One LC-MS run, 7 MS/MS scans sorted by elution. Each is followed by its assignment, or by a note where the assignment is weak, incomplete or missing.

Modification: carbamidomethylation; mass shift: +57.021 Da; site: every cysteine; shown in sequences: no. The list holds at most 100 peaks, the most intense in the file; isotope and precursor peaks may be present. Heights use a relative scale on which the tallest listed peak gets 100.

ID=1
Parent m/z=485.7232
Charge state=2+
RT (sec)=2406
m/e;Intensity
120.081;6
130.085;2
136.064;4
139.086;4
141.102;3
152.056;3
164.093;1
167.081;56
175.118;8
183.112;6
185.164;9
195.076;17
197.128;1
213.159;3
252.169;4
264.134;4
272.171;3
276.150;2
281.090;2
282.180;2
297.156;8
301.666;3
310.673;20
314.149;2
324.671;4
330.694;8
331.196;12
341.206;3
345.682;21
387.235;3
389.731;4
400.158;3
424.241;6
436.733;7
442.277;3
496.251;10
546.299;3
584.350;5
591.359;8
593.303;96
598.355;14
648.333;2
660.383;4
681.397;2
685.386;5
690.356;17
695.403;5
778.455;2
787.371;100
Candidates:
* IS(+79.97)PPSYAR	98%
Chemical formula: C40H64N11O15P | Protein match: CLK4-associating serine/arginine rich protein (CLASRP, Q8N2M8) | Neutral mass: 969.432 Da
Peak identities:
y1	175.118
b2-H3PO4	183.112
b2	281.090
y5²⁺	297.156
y6²⁺	345.682
parent-H3PO4²⁺	436.733
y4	496.251
y5	593.303
y6	690.356

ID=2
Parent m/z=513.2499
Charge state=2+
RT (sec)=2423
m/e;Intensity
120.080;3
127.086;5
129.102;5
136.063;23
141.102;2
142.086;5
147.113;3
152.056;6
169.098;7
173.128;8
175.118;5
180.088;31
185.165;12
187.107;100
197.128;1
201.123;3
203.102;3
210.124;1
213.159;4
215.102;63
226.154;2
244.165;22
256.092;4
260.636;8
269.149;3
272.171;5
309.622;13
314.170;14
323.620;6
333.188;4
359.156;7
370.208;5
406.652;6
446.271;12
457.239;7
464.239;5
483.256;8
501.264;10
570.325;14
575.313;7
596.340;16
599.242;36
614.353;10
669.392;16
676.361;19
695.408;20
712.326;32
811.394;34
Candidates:
* DVVLSTS(+79.97)PK	75%
* DVVLS(+79.97)TSPK	15%
* DVVLST(+79.97)SPK	10%
Positional isomers that this scan does not fully resolve.
Protein match: Ubiquitin carboxyl-terminal hydrolase 36 (USP36, Q9P275) | Neutral mass: 1024.485 Da
Peak identities (top candidate):
y1-H2O	129.102
y1	147.113
internal LS-CO	173.128
internal VL-CO	185.165
a2	187.107
internal LS	201.123
internal VL	213.159
b2	215.102
y2-H2O	226.154
y2	244.165
b3	314.170
y5-H3PO4	501.264
y5	599.242
y6-H3PO4	614.353
y6	712.326
y7	811.394

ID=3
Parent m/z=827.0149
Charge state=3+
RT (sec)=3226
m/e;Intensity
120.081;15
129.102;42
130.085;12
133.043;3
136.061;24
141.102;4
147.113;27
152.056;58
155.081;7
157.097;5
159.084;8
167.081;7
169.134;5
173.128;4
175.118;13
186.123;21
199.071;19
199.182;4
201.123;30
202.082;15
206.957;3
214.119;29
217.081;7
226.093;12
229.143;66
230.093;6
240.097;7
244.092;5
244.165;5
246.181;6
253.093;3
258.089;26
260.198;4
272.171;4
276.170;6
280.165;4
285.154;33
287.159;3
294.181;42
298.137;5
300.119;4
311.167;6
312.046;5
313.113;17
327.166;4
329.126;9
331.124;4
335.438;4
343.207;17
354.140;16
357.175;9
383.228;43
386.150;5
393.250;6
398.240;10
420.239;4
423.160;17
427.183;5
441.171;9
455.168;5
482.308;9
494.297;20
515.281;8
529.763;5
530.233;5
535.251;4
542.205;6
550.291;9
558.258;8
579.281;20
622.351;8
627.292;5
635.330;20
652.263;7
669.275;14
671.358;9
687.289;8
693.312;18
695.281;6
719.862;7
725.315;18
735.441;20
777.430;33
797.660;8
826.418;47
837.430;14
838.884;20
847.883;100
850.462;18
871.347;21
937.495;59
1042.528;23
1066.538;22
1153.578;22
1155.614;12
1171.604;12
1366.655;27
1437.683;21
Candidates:
* VEQNSEPCAGS(+79.97)SSESDLQTVFK	50%
* VEQNSEPCAGSS(+79.97)SESDLQTVFK	45%
Positional isomers that this scan does not fully resolve.
Protein match: Putative E3 ubiquitin-protein ligase UBR7 (UBR7, Q8N806) | Neutral mass: 2478.023 Da
Peak identities (top candidate):
Imm-F	120.081
y1-H2O	129.102
y1-NH3	130.085
Imm-C(cam)	133.043
y1	147.113
a2	201.123
y2-H2O	276.170
y2	294.181
internal NSE-H2O	313.113
internal PCA	329.126
internal NSE	331.124
b3	357.175
internal PCAG	386.150
y3	393.250
y4	494.297
b5	558.258
y5	622.351
b6-H2O	669.275
b6	687.289
y6	735.441
y16-H3PO4²⁺	847.883
y7	850.462
y8	937.495
y9	1066.538
y10	1153.578
y13-H3PO4	1366.655
y14-H3PO4	1437.683

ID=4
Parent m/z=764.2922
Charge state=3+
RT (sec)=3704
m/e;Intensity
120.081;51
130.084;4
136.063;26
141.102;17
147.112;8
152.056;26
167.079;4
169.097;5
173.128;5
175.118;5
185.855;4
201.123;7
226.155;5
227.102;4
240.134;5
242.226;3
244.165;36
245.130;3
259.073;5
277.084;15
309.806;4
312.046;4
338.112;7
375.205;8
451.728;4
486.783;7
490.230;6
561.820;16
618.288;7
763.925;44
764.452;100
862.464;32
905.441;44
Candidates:
* S(+79.97)VASNQS(+79.97)EM(+15.99)EFSSLQDMPK	45%
* S(+79.97)VAS(+79.97)NQSEM(+15.99)EFSSLQDMPK	30%
Positional isomers that this scan does not fully resolve.
Neutral mass: 2289.855 Da
Peak identities (top candidate):
Imm-F	120.081
y1-NH3	130.084
y1	147.112
b2-H3PO4	169.097
internal SL-CO	173.128
internal SL	201.123
y2-H2O	226.155
b3-H3PO4	240.134
y2	244.165
internal EM(+15.99)-H2O	259.073
internal EM(+15.99)	277.084
b3	338.112
y3	375.205
y4	490.230
y5	618.288
y8	905.441

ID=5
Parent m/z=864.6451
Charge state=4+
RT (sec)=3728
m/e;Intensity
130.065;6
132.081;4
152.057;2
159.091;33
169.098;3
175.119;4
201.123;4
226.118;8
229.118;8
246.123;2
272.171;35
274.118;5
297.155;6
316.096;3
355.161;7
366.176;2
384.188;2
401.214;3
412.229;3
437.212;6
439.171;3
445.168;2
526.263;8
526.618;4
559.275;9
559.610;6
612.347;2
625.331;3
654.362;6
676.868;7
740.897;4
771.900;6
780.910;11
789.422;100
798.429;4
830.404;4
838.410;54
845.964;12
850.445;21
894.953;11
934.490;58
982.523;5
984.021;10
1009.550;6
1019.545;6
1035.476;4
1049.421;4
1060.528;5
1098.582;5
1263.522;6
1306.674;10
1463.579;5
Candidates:
* VEMGTSSQNDVDMSWIPQETLNQINKAS(+79.97)PR	99%
Chemical formula: C141H228N41O54PS2 | Protein match: Translocon-associated protein subunit alpha (SSR1, P43307) | Neutral mass: 3454.551 Da
Peak identities:
Imm-W	159.091
y1	175.119
a2	201.123
internal PQ	226.118
b2	229.118
internal SW-CO	246.123
y2	272.171
internal SW	274.118
internal PQE	355.161
y4-H3PO4	412.229
y3	439.171
internal SQND	445.168
y14³⁺	559.275
y14³⁺ iso1	559.610
y11-H3PO4²⁺	612.347
y6-H3PO4	654.362
y12-H3PO4²⁺	676.868
y13-H3PO4²⁺	740.897
y14-H3PO4²⁺	789.422
y14²⁺	838.410
y15-H3PO4²⁺	845.964
y15²⁺	894.953
y17-H3PO4²⁺	982.523
y9-H3PO4	1009.550
b10	1049.421
b12	1263.522
b14-H2O	1463.579

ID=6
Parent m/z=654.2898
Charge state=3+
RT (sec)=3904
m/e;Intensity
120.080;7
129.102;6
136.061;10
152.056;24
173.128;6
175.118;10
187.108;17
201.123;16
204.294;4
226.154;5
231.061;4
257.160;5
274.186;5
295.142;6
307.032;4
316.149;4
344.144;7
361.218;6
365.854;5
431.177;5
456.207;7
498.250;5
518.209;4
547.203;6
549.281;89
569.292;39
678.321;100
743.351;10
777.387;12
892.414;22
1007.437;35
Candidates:
* ASLS(+79.97)DLSSLDDVEGMSVR	45%
* AS(+79.97)LSDLSSLDDVEGMSVR	40%
* ASLSDLS(+79.97)SLDDVEGMSVR	5%
Positional isomers that this scan does not fully resolve.
Protein match: E3 ubiquitin-protein ligase RNF34 (RNF34, Q969K3) | Neutral mass: 1959.848 Da
Peak identities (top candidate):
internal SL-CO	173.128
y1	175.118
internal SV	187.108
internal SL	201.123
internal DD	231.061
y2-NH3	257.160
y2	274.186
internal DLS	316.149
internal LDD	344.144
y3	361.218
internal SLDD	431.177
b5-H3PO4	456.207
y5	549.281
b6-H3PO4	569.292
y6	678.321
b8-H3PO4	743.351
y7	777.387
y8	892.414
y9	1007.437

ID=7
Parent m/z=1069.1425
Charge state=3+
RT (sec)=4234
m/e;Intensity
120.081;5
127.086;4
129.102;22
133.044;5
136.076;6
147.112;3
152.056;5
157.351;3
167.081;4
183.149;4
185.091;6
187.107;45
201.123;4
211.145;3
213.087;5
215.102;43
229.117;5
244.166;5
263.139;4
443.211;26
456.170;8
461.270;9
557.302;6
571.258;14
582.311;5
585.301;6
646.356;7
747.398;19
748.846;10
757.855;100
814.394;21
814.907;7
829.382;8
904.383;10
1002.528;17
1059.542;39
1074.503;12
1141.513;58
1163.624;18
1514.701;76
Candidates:
* NYS(+79.97)PTEM(+15.99)VCISSLLPDGGEGPSATANGGLSK	50%
* NY(+79.97)SPTEM(+15.99)VCISSLLPDGGEGPSATANGGLSK	15%
* NYSPT(+79.97)EM(+15.99)VCISSLLPDGGEGPSATANGGLSK	10%
* NYSPTEM(+15.99)VCIS(+79.97)SLLPDGGEGPSATANGGLSK	10%
Positional isomers that this scan does not fully resolve.
Protein match: P-selectin glycoprotein ligand 1 (SELPLG, Q14242) | Neutral mass: 3204.406 Da
Peak identities (top candidate):
y1-H2O	129.102
Imm-C(cam)	133.044
Imm-Y	136.076
y1	147.112
internal PS-H2O	167.081
internal LP-CO	183.149
internal PS	185.091
internal IS	201.123
internal LP	211.145
internal PD	213.087
internal PDGGE	456.170
y5	461.270
y6-H2O	557.302
y7	646.356
y8	747.398
y17-H2O²⁺	748.846
y17²⁺	757.855
y18²⁺	814.394
y11	1002.528
y12	1059.542
y17	1514.701

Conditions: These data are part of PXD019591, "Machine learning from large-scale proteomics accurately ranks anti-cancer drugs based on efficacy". The sample is from Homo sapiens. Conditions of this sample: material: cancer cell line. Protease used: trypsin. Data were collected on Q Exactive Plus.